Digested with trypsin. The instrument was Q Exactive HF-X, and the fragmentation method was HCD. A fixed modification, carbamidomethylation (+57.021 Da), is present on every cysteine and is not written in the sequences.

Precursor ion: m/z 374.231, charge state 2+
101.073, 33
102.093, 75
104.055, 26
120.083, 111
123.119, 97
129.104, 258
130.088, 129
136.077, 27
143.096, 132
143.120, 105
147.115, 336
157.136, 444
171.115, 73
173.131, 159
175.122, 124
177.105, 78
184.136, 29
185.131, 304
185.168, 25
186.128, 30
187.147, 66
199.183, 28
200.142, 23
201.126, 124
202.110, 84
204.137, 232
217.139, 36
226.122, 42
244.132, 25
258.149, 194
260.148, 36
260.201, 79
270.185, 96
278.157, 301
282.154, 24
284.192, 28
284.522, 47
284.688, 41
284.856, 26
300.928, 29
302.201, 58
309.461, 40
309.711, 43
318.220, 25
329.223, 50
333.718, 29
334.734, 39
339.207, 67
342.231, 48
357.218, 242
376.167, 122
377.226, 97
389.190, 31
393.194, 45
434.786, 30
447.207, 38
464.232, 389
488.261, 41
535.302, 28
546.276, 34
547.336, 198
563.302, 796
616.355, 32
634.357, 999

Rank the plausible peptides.
ISGLVMK
Probability correct: 99%

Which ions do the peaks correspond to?
y1 (147.115), y2 (278.157), y3 (377.226), y5 (547.336), b2 (201.126), b3 (258.149), y1-H2O (129.104), y1-NH3 (130.088), y2-H2O (260.148), y6-H2O (616.355), a2 (173.131), internal GLV (270.185), internal SGLV (357.218), imm. M (104.055)

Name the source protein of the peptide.
Putative hemin transport system permease protein HrtB (CKN69_12015, A0A7Z8CYB5, Carnobacterium divergens), residues 197 to 203 (not unique: other genes encoding it, 1).

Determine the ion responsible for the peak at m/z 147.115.
The peak at m/z 147.115 is y1: the last residue (K), charge 1+.

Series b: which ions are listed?
b2 and b3.

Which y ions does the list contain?
y1, y2, y3 and y5.